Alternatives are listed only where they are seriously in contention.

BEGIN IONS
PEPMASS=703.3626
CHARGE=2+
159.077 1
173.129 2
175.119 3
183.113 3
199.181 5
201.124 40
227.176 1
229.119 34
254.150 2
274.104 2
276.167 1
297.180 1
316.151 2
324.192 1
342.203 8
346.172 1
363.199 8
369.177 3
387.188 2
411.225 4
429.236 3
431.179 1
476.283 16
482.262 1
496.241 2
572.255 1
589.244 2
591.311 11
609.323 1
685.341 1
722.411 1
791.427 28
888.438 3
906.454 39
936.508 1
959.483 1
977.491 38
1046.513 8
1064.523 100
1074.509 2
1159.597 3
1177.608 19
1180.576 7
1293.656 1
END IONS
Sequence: DLLSADSLDISTR (99%)
Calculated mass: 1404.7096 Da | Precursor mass error: +0.7 ppm | Explained intensity: 93% | Measured neutral mass: 1404.711 Da | Order taken from the database: D1-L2, S7-L8
Explained peaks: 159.077 internal-SA, 175.119 y1, 199.181 internal-LL-CO, 201.124 a2, 227.176 internal-LL, 229.119 b2, 274.104 internal-SAD, 276.167 y2, 316.151 internal-DSL, 324.192 b3-H2O, 342.203 b3, 346.172 y3-NH3, 363.199 y3, 387.188 internal-LSAD, 411.225 b4-H2O, 429.236 b4, 431.179 internal-DSLD, 476.283 y4, 482.262 b5-H2O, 591.311 y5, 791.427 y7, 888.438 y8-H2O, 906.454 y8, 959.483 y9-H2O, 977.491 y9, 1046.513 y10-H2O, 1064.523 y10, 1159.597 y11-H2O, 1177.608 y11

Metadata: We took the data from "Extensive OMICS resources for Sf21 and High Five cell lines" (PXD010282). Species listed for the study: Spodoptera frugiperda and Trichoplusia ni. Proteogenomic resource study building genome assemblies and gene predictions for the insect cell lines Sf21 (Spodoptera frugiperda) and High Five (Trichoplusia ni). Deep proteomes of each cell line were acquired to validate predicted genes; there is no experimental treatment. Sample conditions: strain: High Five; material: cells; extract: tryptic peptides, high pH reversed-phase prefractionated; method: MaxQuant Andromeda peak list, HCD FTMS. Cleaved with trypsin. These are deconvoluted peaks, so an ion of higher charge, the precursor included, can appear at its 1+ m/z.